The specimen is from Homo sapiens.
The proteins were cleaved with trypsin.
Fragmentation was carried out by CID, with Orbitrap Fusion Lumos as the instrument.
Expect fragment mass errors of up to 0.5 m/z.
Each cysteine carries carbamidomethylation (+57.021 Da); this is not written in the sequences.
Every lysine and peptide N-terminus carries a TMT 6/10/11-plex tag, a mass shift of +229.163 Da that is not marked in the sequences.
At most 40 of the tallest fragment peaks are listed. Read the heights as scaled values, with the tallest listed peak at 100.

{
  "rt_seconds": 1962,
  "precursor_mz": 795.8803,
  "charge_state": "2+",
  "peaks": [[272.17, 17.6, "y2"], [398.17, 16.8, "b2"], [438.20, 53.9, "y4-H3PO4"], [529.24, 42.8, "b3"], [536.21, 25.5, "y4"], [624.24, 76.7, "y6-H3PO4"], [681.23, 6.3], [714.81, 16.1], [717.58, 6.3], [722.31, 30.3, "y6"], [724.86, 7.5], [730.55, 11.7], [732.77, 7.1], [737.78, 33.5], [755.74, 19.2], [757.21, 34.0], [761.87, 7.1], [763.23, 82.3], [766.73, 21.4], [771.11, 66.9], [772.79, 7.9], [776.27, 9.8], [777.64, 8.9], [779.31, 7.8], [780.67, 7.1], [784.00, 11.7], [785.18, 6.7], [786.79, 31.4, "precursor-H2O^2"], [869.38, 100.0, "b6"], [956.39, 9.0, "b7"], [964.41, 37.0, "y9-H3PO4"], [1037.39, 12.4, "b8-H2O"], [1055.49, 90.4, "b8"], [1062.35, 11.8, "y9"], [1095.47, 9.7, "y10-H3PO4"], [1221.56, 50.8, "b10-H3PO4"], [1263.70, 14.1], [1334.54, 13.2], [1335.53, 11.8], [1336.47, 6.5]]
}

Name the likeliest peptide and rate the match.
1. PAMPQDSVPS(+79.97)PR 0.99

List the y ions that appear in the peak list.
y2, y4, y6 and y9.